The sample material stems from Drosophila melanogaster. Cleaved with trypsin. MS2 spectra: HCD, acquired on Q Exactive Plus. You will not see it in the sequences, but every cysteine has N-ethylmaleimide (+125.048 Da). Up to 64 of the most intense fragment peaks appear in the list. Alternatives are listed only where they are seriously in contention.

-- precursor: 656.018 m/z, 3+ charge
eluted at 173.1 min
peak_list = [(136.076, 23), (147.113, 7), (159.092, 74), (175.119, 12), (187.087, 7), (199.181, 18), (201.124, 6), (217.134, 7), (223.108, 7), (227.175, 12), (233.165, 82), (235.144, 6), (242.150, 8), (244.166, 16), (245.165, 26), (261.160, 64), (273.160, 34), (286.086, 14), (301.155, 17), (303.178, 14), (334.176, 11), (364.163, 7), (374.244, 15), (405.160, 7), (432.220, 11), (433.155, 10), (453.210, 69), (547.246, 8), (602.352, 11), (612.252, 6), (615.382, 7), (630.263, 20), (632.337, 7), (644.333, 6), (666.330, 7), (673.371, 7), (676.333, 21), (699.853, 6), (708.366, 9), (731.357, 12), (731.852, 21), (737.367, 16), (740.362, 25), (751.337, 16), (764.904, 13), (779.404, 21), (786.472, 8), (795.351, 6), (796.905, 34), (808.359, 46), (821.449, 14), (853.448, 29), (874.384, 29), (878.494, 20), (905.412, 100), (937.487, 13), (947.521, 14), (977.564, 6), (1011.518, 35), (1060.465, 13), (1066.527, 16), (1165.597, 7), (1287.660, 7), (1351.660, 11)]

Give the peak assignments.
y_1+ (147.113); y_2+ (244.166); y_5+ (666.330); y_6+ (737.367); y_8+ (937.487); y_9+ (1066.527); y_10+ (1165.597); y_12+ (1351.660); y_12++ (676.333); y_13++ (740.362); y_14++ (796.905); y_15++ (853.448); b_2+ (261.160); b_3+ (374.244); b_5+ (615.382); y_6-CH4SO+ (673.371); y_12-CH4SO+ (1287.660); y_12-CH4SO++ (644.333); y_13-CH4SO++ (708.366); y_13-H2O++ (731.357); y_13-NH3++ (731.852); y_14-CH4SO++ (764.904); y_15-CH4SO++ (821.449); a_2+ (233.165)

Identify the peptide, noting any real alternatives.
FLILQGEVESIAM(+15.99)M(+15.99)KPK, 0.99

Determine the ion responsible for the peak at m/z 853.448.
m/z 853.448 is y_15++: the last 15 residues (ILQGEVESIAMMKPK), charge 2+.

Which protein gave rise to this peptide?
Structural maintenance of chromosomes protein (glu, Q9U6I2), residues 230 to 246.

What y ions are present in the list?
y1, y2, y5, y6, y8, y9, y10, y12, y13, y14 and y15.

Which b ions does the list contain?
b2, b3 and b5.